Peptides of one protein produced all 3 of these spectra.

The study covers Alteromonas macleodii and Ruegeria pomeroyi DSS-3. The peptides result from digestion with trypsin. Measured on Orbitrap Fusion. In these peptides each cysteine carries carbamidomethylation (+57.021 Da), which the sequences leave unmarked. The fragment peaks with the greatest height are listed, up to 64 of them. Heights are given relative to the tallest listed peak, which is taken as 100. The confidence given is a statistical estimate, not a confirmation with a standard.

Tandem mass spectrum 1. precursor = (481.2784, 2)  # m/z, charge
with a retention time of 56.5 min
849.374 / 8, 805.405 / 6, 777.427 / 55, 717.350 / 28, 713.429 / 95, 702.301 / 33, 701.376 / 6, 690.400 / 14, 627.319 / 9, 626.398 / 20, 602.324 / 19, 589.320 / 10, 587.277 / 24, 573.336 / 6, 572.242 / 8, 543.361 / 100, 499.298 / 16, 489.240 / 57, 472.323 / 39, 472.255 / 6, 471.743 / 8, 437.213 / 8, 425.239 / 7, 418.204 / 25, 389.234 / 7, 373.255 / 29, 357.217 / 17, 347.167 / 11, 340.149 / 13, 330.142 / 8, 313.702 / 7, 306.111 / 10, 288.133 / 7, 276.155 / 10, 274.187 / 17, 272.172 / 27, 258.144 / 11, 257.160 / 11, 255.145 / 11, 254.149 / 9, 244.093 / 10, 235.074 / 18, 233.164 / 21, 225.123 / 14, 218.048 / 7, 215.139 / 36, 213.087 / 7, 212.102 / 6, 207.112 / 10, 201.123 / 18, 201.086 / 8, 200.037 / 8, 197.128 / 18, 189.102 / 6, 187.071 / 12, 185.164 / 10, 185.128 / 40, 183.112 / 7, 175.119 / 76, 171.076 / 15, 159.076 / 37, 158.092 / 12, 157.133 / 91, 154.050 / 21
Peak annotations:
* 175.119 = y1
* 274.187 = y2
* 373.255 = y3
* 472.323 = y4
* 543.361 = y5
* 690.400 = y6
* 777.427 = y7
* 185.128 = b2
* 158.092 = y1-NH3
* 257.160 = y2-NH3
* 626.398 = y6-CH4SO
* 713.429 = y7-CH4SO
* 254.149 = b3-H2O
* 157.133 = a2
* 306.111 = internal SM[Oxidation]A
Candidate sequences:
1) ALSM[Oxidation]AVVVR [firm, 99%]

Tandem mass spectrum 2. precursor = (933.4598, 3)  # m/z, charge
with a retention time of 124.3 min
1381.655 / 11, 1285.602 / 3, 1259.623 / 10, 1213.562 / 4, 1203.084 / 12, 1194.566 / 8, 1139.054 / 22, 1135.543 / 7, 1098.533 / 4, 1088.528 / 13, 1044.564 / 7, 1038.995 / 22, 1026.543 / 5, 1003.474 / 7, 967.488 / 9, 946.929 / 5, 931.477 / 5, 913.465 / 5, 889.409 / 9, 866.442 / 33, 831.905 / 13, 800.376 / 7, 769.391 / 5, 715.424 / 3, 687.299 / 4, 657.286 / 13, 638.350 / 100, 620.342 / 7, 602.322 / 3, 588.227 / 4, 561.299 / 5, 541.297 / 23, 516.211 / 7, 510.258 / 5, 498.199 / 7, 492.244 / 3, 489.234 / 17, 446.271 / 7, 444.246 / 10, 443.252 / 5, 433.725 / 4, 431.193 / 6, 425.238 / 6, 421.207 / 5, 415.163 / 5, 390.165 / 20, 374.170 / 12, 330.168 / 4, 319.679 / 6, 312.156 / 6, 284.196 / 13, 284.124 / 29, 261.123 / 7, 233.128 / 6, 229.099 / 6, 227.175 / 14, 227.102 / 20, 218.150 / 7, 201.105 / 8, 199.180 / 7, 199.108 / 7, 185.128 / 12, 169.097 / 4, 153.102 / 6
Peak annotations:
* 218.150 = y2
* 444.246 = y4
* 541.297 = y5
* 638.350 = y6
* 319.679 = y6++
* 769.391 = y7
* 866.442 = y8
* 433.725 = y8++
* 967.488 = y9
* 1098.533 = y10
* 1213.562 = y11
* 1381.655 = y13
* 227.175 = b2
* 1044.564 = b9
* 330.168 = y3-NH3
* 620.342 = y6-H2O
* 1026.543 = b9-H2O
* 199.180 = a2
* 284.124 = internal PAD
* 374.170 = internal PEF
* 390.165 = internal EPY
* 415.163 = internal PADM
* 421.207 = internal PPPE
* 431.193 = internal FPAD
* 443.252 = internal LLSE
* 489.234 = internal PYEV
* 492.244 = internal PPPEA
* 516.211 = internal PADMT
* 657.286 = internal PEFPAD
Candidate sequences:
1) ILLSEPYEVPEFPADMTPMPPPEAK [firm, 99%]

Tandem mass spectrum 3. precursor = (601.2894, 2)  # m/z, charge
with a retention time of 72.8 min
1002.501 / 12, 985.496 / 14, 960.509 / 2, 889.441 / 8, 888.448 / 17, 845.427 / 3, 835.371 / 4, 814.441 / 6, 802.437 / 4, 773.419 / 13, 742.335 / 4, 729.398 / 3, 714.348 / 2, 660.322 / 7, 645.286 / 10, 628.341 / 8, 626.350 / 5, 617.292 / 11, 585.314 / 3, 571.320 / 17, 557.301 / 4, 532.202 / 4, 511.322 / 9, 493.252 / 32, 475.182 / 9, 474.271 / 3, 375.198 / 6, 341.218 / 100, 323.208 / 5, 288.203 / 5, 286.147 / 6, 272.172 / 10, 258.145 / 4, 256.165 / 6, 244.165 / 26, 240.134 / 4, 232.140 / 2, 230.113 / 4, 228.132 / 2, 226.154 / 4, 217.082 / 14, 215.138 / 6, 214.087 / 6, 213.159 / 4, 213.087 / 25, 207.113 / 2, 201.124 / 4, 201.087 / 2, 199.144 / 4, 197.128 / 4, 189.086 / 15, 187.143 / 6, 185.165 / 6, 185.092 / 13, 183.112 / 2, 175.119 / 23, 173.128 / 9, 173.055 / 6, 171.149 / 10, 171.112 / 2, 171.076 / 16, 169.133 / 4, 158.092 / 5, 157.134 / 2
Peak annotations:
* 244.165 = y2
* 341.218 = y3
* 511.322 = y5
* 256.165 = y5++
* 626.350 = y6
* 773.419 = y7
* 888.448 = y8
* 985.496 = y9
* 493.252 = y9++
* 217.082 = b2
* 226.154 = y2-H2O
* 323.208 = y3-H2O
* 189.086 = a2
* 171.112 = internal GL
* 173.055 = internal DG
* 185.092 = internal DP-CO
* 213.087 = internal DP
* 475.182 = internal DPDF
* 532.202 = internal PDFDG
* 645.286 = internal PDFDGL
Candidate sequences:
1) TDPDFDGLPPK [firm, 99%]

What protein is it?
Oxidoreductase, FAD-binding protein (SPOA0208, Q5LL21, Ruegeria pomeroyi).

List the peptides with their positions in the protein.
TDPDFDGLPPK (24-34), ALSMAVVVR (91-99), ILLSEPYEVPEFPADMTPMPPPEAK (340-364).

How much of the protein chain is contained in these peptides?
Out of 528 residues, 45; that is 9%.